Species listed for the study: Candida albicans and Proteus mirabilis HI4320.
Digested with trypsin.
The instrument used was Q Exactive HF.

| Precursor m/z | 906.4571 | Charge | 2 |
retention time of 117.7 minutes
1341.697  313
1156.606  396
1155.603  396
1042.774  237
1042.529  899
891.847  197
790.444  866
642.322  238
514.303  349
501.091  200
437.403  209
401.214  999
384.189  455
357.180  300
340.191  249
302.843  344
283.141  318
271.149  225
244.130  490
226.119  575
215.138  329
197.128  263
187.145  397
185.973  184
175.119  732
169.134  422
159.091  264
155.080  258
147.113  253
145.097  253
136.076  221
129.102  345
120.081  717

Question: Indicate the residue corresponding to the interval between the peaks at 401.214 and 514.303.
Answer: Peak-to-peak difference 113.089; matches leucine or isoleucine (L/I), residue mass 113.084.

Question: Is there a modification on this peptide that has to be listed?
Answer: No, none.

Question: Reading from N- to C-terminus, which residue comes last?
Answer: R, that is, arginine.

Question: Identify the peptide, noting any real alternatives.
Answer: TSGPQWLHDYILPER
Reliability: confident
Runners-up: none

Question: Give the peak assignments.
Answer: 401.214 [y3], 1042.529 [y8], 790.444 [y6], 175.119 [y1], 226.119 [internal PQ], 384.189 [y3-17], 1155.603 [y9], 1156.606 [y9 13C], 514.303 [y4], 283.141 [internal GPQ], 1341.697 [y10], 159.091 [Imm-W], 155.080 [internal GP], 136.076 [Imm-Y]

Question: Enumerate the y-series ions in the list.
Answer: y1, y3, y4, y6, y8, y9 and y10.

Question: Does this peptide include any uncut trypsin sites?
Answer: No.

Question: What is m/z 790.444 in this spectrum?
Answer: The ion y6 gives the peak at m/z 790.444; it corresponds to the last 6 residues (YILPER), charge 1+.